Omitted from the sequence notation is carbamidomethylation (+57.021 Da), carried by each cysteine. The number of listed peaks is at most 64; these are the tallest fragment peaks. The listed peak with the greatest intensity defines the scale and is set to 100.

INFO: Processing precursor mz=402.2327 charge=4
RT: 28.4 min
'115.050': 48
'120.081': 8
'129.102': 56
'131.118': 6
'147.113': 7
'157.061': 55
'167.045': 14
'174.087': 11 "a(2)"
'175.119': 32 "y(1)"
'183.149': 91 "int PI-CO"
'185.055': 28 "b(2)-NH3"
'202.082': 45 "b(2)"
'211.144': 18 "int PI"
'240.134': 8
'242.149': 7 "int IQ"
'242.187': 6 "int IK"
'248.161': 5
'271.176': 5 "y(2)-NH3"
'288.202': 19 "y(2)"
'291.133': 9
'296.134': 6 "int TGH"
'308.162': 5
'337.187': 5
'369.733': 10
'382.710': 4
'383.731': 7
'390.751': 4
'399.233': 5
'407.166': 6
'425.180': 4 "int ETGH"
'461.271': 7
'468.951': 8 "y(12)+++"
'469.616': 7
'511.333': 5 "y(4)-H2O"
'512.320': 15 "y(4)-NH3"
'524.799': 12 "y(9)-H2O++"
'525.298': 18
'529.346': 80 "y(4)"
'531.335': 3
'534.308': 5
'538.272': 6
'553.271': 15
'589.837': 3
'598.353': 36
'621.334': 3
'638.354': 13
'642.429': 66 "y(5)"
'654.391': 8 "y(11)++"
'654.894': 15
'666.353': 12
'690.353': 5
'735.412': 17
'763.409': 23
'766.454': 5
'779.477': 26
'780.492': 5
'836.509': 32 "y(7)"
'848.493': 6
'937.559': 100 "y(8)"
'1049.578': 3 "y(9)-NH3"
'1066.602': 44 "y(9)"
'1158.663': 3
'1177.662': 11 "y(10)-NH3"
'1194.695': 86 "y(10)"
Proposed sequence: SNPIKETGHIQILR 0.99
Theoretical neutral mass: 1604.8998 Da
Mass error: +1.2 ppm
Matched intensity: 60%
Bond coverage: 10 of 13
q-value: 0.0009
Measured neutral mass: 1604.902 Da
Peptide ends: one end was not made by the enzyme
Residues the ladder does not order: S1-N2, G8-H9, Q11-I12

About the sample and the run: Sample species: Sordaria macrospora. Sample details: strain: R19027 (wild type); genotype: wild type; genome: PRJNA391581; material: mycelium; time: 7 days; medium: BMM liquid medium; method: trypsin digestion, pH 8. Proteolysis: trypsin.